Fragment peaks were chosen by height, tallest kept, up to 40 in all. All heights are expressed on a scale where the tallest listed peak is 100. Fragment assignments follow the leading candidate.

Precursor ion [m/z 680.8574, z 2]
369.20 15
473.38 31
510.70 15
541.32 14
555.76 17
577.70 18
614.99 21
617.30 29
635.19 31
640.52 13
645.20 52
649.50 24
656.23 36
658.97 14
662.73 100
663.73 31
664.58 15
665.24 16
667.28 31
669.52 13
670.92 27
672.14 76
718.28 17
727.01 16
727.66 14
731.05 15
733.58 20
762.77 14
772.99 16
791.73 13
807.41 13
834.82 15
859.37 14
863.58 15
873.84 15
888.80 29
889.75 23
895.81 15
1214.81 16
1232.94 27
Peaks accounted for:
y9: 888.80
y12: 1232.94
y12^2: 617.30
b4: 473.38
b12: 1214.81
precursor-18^2: 672.14
Proposed peptides:
- KTQDGGTEVVQAK	fairly confident
Mods: none; Elemental formula: C56H97N17O22; Theoretical neutral mass: 1359.6994 Da; Error: +0.6 ppm; Explained intensity: 22%; Cleavages seen: 3 of 12; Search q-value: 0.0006; Precursor neutral mass: 1359.700 Da

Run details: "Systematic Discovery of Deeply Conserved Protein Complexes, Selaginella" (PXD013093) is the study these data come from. The analysed material came from Selaginella moellendorffii. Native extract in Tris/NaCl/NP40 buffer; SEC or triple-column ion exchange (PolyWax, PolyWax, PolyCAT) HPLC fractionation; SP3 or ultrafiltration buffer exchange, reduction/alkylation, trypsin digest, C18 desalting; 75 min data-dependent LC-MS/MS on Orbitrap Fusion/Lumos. Sample details: run type: fraction series; material: green tissue; extract: native protein extract, size exclusion chromatography; fraction: SEC fraction 20. Cleaved with trypsin. The instrument was Orbitrap Fusion Lumos. The fragment scans are low resolution (about ±0.5 m/z).